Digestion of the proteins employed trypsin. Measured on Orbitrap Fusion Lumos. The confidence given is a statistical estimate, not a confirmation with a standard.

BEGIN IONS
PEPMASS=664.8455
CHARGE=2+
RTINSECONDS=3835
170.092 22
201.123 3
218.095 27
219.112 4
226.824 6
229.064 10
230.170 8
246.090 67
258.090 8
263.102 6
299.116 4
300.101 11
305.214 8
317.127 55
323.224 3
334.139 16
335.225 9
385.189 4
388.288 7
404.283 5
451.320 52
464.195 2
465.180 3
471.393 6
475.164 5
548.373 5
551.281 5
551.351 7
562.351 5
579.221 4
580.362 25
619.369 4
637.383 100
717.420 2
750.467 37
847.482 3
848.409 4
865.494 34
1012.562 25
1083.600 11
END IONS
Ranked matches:
* NMAFDLGEK[+304.2071]	almost certain
Mods: a TMTpro tag on K9 | Error: -0.2 ppm | Explained intensity: 82% | Backbone bonds with an ion: 7 of 8 | Precursor neutral mass: 1327.676 Da
Ions assigned: a2 (218.095), internal AF (219.112), b2-17 (229.064), b2 (246.090), internal FD (263.102), b3-18 (299.116), b3-17 (300.101), tag ion (305.214), b3 (317.127), internal AFD (334.139), y1 (451.320), b4 (464.195), internal MAFD (465.180), y2-18 (562.351), b5 (579.221), y2 (580.362), y3-18 (619.369), y3 (637.383), y4 (750.467), y5-18 (847.482), y5 (865.494), y6 (1012.562), y7 (1083.600)